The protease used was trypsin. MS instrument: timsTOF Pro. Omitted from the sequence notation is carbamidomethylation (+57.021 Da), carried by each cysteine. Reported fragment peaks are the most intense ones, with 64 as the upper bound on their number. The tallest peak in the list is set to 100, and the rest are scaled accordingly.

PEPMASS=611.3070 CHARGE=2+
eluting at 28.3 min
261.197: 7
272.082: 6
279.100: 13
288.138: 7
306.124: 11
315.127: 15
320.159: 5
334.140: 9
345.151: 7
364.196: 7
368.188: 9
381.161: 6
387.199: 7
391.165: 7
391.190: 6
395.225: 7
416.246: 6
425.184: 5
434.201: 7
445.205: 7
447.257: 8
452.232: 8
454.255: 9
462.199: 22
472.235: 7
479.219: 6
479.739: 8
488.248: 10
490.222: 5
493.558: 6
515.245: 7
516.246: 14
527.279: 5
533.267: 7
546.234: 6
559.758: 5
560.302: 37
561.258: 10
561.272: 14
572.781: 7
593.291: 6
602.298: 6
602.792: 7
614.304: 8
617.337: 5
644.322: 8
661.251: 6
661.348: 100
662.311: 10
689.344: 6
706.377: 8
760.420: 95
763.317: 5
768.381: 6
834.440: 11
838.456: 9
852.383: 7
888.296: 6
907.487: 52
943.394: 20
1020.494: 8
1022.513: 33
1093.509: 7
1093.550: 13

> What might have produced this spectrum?
GAADFVTNADIK
Probability: 0.99
Next best: n/a

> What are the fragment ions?
- y5, 560.302
- y6, 661.348
- y7, 760.420
- y8, 907.487
- y8++, 454.255
- y9, 1022.513
- y10, 1093.550
- b4, 315.127
- b5, 462.199
- b6, 561.272
- b7, 662.311
- y6-NH3, 644.322
- a5, 434.201
- a6, 533.267
- prec-H2O++, 602.298
- prec-NH3++, 602.792
- internal ADF, 334.140